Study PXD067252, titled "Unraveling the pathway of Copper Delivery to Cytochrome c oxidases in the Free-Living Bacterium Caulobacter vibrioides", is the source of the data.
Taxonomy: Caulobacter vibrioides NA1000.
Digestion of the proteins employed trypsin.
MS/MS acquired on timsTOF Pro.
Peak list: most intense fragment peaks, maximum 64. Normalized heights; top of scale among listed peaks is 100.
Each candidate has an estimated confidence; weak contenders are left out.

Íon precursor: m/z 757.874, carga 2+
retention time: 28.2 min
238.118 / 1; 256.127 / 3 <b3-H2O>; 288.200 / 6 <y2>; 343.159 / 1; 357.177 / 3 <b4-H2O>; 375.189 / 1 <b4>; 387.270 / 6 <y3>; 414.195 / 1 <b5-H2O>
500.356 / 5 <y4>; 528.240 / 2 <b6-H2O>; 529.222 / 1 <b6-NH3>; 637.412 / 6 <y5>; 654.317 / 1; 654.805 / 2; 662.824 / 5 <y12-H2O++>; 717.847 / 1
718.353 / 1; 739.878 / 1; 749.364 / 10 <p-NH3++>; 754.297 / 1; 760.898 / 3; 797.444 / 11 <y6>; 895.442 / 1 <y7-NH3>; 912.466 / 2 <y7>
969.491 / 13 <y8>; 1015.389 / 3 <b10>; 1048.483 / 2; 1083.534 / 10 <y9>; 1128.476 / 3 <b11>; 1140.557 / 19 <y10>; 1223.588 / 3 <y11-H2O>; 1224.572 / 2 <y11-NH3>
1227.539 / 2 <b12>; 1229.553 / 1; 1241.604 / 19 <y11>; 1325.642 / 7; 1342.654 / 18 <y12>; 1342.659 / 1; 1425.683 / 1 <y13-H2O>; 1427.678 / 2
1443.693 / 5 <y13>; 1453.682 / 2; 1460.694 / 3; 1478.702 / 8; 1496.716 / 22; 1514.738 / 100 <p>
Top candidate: ATTTGNGDC[+57.0215]HLVLR (99%)
Molecular formula: C61H103N21O22S
Calculated mass: 1513.7307 Da
Explained intensity: 81%
From protein: Phospho-2-dehydro-3-deoxyheptonate aldolase (CCNA_01463, A0A0H3C6M7)
Position in protein: 232-245
Termini: one end was not made by the enzyme
Residues whose order the peaks leave open: L13-R14